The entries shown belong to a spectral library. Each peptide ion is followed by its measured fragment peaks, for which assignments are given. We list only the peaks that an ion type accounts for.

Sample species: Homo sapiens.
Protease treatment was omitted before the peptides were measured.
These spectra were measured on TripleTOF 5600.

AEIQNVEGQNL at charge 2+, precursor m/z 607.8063
86.096|100 "imm. L/I"
201.087|52 "b2+"
246.145|23 "y2+"
374.202|27 "y3+"
414.204|27 "y4-NH3+"
556.267|33 "b5+"
560.267|24 "y5+"
638.320|34 "b6-NH3+"
655.342|29 "b6+"
784.395|42 "b7+"
883.418|42 "y8-H2O+"
1083.503|94 "b10+"
Reliability: secure

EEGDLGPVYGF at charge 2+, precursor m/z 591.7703
136.077|100 "imm. Y"
166.087|96 "y1+"
223.109|88 "y2+"
241.086|8 "b2-H2O+"
254.150|21 "int. GPV"
386.175|13 "y3+"
413.129|21 "b4-H2O+"
583.238|29 "b6-H2O+"
639.317|12 "y6+"
769.375|22 "a8+"
797.371|10 "b8+"
960.435|11 "b9+"
Reliability: secure